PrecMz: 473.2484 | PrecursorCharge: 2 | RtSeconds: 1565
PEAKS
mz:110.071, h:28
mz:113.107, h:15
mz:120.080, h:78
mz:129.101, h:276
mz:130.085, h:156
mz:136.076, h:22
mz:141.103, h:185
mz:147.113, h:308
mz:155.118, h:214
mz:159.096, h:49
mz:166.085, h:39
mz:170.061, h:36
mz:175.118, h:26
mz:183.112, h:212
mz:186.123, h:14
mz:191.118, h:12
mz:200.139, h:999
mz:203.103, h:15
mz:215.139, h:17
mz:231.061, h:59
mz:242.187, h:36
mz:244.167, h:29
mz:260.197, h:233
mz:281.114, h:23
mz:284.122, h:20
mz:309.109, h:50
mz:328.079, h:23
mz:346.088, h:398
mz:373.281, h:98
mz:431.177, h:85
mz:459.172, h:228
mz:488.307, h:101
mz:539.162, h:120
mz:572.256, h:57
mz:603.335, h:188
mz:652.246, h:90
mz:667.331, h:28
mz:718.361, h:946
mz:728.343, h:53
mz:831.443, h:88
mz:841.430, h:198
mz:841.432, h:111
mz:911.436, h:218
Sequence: NIDDDLLK 99%
Mods: none | Calculated monoisotopic mass: 944.4815 Da | Backbone bonds with an ion: 7 of 7
Ions assigned:
ion	m/z
y1+	147.113
y2+	260.197
y3+	373.281
y4+	488.307
y5+	603.335
y6+	718.361
y7+	831.443
y1-H2O+	129.101
y1-NH3+	130.085
y2-H2O+	242.187
a2+	200.139
internal-DD	231.061
internal-DDD	346.088
internal-IDDD	459.172

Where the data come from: Protease for the digest: trypsin.